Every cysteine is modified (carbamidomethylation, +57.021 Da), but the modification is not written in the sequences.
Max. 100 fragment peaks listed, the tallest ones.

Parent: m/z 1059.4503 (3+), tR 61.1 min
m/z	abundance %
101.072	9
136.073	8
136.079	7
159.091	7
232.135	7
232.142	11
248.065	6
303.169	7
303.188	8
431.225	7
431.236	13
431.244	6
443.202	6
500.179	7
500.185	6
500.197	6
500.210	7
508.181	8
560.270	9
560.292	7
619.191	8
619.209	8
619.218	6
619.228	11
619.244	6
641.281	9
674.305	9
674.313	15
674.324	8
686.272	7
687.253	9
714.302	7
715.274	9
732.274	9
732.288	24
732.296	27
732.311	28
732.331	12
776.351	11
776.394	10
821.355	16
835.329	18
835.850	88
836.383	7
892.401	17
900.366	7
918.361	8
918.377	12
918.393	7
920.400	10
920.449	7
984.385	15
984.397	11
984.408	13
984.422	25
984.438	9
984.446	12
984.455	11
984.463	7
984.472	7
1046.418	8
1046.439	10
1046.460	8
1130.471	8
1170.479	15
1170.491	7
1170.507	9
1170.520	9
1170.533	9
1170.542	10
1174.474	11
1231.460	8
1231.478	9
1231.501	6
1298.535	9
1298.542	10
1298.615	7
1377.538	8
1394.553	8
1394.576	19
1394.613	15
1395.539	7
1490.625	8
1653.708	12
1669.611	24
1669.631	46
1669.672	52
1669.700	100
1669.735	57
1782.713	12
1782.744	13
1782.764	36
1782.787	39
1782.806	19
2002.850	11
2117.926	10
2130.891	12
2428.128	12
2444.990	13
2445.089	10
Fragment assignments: [(101.072, "imm. Q"), (136.073, "imm. Y"), (159.091, "imm. W"), (232.142, "y(2)"), (248.065, "b(2)"), (431.225, "internal GYLP"), (431.236, "y(4)"), (443.202, "internal WQQ"), (560.270, "y(5)"), (619.218, "b(5)"), (641.281, "y(10)-NH3 2+"), (674.324, "y(6)"), (686.272, "internal PNCQW"), (715.274, "b(6)-NH3"), (732.296, "b(6)"), (821.355, "y(7)"), (900.366, "b(7)-H2O"), (918.377, "b(7)"), (984.422, "y(8)"), (1046.439, "b(8)"), (1170.507, "y(9)"), (1174.474, "b(9)"), (1231.501, "b(10)"), (1298.542, "y(10)"), (1377.538, "b(11)-NH3"), (1394.576, "b(11)"), (1490.625, "b(12)-NH3"), (1669.672, "y(13)"), (1782.764, "y(14)"), (2002.850, "y(16)"), (2130.891, "y(17)"), (2445.089, "y(19)")]
Peptide candidates:
1. SCQDQIWQQGYLPNCQWYM[Oxidation]NEQAGR	very strong
Formula: C135H194N40O44S3; Calculated monoisotopic mass: 3175.3335 Da; Precursor error: -1.4 ppm; Share of listed intensity explained: 29%; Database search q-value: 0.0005; Protein match: 2S albumin seed storage protein (LOC107959765, A0A1U8PKJ6); Protein's organism: Gossypium hirsutum; Neutral mass: 3175.329 Da

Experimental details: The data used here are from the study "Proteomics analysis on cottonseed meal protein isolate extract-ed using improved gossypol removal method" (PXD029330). This one is from Gossypium hirsutum. The study developed an alkaline extraction with an acidified ethanol gossypol-removal step to make a cottonseed meal protein isolate fit for human food. Label-free shotgun proteomics compared the isolate before and after gossypol removal, with three biological replicates each. Digestibility fractions from an in vitro pepsin and trypsin/chymotrypsin assay were also profiled. Recorded for this sample: material: cottonseed meal protein isolate; treatment: gossypol removal (phosphoric acid in ethanol). The digest was prepared with trypsin. The peptides were measured on TripleTOF 6600.